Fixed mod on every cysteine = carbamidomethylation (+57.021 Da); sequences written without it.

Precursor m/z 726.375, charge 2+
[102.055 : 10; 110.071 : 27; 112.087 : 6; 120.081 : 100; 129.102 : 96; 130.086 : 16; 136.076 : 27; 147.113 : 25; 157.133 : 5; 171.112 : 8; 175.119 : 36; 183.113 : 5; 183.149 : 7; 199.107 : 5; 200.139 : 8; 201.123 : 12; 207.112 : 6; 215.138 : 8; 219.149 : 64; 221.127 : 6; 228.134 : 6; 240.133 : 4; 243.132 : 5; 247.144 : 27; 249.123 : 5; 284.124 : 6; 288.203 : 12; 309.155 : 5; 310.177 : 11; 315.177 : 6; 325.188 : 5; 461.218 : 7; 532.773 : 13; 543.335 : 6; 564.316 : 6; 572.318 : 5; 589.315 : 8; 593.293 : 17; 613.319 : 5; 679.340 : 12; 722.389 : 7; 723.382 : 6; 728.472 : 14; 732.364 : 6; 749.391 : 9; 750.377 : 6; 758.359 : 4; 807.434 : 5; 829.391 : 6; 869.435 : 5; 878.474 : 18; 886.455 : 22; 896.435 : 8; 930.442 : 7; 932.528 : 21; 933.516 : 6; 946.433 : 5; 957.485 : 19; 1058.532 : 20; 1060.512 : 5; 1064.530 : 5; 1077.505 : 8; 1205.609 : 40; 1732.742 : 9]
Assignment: FVFTAHRPGEYK (99%)
Modified residues: none
Chemical formula: C69H98N18O17
Monoisotopic mass: 1450.7357 Da
Intensity explained: 62%
Bonds covered: 8 of 11
Organism: Schistosoma mansoni
Observed mass: 1450.735 Da
Order not shown by the fragments: F1-V2, P8-E10
Peak annotations: immonium E 102.06, immonium H 110.07, immonium R-NH3 112.09, immonium F 120.08, y1-H2O 129.10, y1-NH3 130.09, immonium Y 136.08, y1 147.11, a2 219.15, internal FT-CO 221.13, b2 247.14, internal FT 249.12, internal PGE 284.12, y2 310.18, y5 593.29, y6-NH3 732.36, y6 749.39, y7-NH3 869.44, y7 886.46, y8 957.49, y9 1058.53, y10 1205.61

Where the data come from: The sample derives from Schistosoma mansoni. Sample conditions: material: male head; time: adult, 45 days after mouse infection; sex: male. The protease here was trypsin.